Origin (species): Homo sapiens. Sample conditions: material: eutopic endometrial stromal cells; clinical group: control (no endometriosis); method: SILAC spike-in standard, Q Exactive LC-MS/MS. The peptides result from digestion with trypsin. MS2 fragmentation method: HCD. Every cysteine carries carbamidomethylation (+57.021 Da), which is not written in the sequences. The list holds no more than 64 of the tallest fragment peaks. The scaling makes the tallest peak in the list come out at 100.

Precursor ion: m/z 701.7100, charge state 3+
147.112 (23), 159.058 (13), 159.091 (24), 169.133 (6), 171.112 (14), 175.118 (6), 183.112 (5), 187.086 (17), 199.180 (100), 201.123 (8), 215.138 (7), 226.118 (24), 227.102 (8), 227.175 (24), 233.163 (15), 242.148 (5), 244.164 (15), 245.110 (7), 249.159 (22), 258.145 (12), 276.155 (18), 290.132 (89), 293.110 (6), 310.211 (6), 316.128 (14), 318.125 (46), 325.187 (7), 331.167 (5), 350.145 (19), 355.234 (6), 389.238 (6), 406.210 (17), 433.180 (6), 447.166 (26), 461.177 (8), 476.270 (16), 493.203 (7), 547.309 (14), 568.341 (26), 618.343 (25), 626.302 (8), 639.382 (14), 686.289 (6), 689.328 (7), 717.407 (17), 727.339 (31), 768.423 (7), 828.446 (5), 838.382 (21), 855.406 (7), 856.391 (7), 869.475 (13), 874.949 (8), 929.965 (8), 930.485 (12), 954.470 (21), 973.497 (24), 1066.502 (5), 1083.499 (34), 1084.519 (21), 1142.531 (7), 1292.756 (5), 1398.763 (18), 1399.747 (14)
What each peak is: 147.112: y1, 276.155: y2, 389.238: y3, 476.270: y4, 547.309: y5, 618.343: y6, 717.407: y7, 1399.747: y13, 874.949: y16^2+, 227.175: b2, 355.234: b3, 258.145: y2-H2O, 828.446: y8-NH3, 929.965: y17-H2O^2+, 199.180: a2, 242.148: internal VAA, 350.145: internal PDH, 689.328: internal PDHPQ[Deamidated]I
Proposed peptides:
1. LIQPDHPQ[Deamidated]ISQQVAASLEK	tentative
2. LIQPDHPQISQQVAASLEK selected as M+1	doubtful
3. LIQPDHPQISQ[Deamidated]QVAASLEK	doubtful
4. LIQPDHPQISQQ[Deamidated]VAASLEK	doubtful
Organism: Homo sapiens